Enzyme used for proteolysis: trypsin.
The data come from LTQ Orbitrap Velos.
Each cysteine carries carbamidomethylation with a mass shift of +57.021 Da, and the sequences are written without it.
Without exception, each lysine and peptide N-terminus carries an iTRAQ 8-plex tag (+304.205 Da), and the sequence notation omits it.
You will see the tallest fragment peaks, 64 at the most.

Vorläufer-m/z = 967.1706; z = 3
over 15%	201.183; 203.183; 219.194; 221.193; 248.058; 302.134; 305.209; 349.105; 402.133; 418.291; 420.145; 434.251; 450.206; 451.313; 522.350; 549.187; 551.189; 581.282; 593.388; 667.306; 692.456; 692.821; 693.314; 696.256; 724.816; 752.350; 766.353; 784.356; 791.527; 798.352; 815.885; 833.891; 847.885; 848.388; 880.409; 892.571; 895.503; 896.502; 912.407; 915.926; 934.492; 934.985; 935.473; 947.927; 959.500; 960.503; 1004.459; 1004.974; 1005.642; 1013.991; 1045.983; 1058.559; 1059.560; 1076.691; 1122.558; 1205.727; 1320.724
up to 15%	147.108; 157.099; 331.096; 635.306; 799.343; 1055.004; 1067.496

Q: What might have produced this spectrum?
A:
1) EM[+15.9949]PEIM[+15.9949]HEDFVEAITVVAAK	0.99

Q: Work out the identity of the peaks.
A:
947.93: b13++
912.41: b12++
892.57: y6+
593.39: y3+
692.46: y4+
451.31: y1+
798.35: b10++
724.82: b9++
522.35: y2+
791.53: y5+
848.39: b11++ 13C
847.89: b11++
1005.64: y7+
1205.73: y9+
1045.98: b15-H2O++
1076.69: y8+
667.31: b8++
305.21: tag ion
434.25: b1+
581.28: b2+
1004.46: b14++
1067.50: b6+
1055.00: b15++

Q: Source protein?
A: AAA+ ATPase domain-containing protein (PHATRDRAFT_9090, B7FRC7), residues 403 to 422.